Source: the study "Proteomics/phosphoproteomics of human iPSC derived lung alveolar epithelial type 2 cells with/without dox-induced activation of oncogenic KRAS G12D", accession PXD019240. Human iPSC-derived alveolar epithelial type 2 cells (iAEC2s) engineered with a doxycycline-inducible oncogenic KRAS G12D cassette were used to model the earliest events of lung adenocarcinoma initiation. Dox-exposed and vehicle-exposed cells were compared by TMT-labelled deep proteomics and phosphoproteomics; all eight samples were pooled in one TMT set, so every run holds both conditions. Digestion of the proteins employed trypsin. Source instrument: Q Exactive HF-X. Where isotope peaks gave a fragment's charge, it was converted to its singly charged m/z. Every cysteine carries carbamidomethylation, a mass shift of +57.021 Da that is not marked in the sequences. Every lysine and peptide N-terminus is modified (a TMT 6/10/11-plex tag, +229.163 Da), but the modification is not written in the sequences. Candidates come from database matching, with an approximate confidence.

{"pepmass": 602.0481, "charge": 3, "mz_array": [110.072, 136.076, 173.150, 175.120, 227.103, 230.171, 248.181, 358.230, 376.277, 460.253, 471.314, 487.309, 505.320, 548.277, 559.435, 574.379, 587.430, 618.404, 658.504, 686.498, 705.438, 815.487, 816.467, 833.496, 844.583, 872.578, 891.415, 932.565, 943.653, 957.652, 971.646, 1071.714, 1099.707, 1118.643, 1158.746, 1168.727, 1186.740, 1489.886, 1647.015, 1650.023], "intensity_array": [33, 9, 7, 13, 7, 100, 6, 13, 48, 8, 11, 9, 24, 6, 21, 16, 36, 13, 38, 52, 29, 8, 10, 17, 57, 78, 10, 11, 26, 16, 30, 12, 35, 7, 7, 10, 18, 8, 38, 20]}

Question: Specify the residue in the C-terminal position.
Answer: Lysine [K].

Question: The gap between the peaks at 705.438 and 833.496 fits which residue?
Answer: That is a gap of 128.058, so it matches glutamine (Q) (residue mass 128.059).

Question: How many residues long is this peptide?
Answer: 9 residues.

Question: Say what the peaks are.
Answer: whole tag at 230.171, y1 at 376.277, y2-H2O at 487.309, y2 at 505.320, a1 at 559.435, b1 at 587.430, y3 at 618.404, a2 at 658.504, b2 at 686.498, y4 at 705.438, y5-H2O at 815.487, y5-NH3 at 816.467, y5 at 833.496, a3 at 844.583, b3 at 872.578, y6 at 932.565, a4 at 943.653, b4 at 971.646, a5 at 1071.714, b5 at 1099.707, y7 at 1118.643, a6 at 1158.746, b6-H2O at 1168.727, b6 at 1186.740

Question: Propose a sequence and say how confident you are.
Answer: KVWVQSLEK (99%)

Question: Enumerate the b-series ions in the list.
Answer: b1, b2, b3, b4, b5 and b6.